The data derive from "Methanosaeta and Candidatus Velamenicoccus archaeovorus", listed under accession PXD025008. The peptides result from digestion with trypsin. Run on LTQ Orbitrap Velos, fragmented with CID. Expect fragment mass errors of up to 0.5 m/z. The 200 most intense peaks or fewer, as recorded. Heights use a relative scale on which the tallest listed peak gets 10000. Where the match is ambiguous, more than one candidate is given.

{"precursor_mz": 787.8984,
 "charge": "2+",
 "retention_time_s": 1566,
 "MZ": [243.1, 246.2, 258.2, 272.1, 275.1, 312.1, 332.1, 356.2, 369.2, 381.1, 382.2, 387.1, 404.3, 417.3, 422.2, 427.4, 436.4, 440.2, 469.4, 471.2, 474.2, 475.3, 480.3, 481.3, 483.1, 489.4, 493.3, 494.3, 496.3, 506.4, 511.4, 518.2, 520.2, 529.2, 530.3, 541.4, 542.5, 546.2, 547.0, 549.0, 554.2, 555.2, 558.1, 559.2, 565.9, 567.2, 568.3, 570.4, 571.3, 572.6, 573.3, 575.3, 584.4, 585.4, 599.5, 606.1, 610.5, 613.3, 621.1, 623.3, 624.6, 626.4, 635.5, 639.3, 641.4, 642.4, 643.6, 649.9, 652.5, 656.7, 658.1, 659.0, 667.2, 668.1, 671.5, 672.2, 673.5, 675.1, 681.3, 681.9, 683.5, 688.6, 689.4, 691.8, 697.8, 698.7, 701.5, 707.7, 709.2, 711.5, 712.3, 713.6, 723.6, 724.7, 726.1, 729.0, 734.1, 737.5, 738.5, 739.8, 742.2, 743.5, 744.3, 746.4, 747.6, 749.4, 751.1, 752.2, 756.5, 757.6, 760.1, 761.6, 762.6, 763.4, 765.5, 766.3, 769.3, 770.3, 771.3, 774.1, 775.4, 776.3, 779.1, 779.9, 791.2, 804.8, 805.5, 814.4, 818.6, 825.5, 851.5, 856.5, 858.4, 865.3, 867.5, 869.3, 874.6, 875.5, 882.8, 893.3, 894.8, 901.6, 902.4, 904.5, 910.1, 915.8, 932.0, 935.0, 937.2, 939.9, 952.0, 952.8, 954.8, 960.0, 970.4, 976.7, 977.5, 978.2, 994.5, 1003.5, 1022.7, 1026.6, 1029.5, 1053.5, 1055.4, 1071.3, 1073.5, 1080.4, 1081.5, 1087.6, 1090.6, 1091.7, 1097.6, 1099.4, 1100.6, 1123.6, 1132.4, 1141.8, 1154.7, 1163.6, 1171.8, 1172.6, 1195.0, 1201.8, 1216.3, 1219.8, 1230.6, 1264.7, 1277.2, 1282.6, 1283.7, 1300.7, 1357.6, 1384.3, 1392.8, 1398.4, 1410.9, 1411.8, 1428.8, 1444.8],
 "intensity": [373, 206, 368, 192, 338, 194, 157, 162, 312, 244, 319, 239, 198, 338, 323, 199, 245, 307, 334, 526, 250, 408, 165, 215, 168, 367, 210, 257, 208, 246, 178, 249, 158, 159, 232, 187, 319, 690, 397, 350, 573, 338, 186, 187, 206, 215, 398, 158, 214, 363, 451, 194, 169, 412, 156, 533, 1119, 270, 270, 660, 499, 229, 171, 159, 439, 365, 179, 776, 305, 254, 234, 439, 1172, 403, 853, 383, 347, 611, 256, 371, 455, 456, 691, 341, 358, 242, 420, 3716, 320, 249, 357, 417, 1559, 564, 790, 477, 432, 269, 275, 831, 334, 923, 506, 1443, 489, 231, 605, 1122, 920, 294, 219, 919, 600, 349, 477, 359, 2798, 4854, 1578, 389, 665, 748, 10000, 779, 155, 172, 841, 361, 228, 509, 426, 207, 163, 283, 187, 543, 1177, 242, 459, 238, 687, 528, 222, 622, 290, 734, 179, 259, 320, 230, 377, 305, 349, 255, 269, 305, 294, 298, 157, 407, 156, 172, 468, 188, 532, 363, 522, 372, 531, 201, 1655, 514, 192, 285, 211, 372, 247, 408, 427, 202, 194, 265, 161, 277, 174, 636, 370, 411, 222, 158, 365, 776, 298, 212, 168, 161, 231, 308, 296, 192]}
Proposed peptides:
1) ELLESEKAEAAEQK [99%]
Bonds covered: 9 of 13
Measured neutral mass: 1573.782 Da
Order not fixed by the main ion series: S5-E6, A8-E9, A11-E12, Q13-K14
Ion assignments: b2 = 243.1, y4 = 475.3, y11(2+) = 610.5, y12(2+) = 667.2, b6-H2O = 683.5, b6 = 701.5, y13(2+) = 723.6, y7 = 746.4, y7+i = 747.6, precursor-H2O(2+) = 779.1, y8 = 874.6, y8+i = 875.5, b9 = 1029.5, y10 = 1090.6, y10+i = 1091.7, b12-NH3 = 1283.7, b12 = 1300.7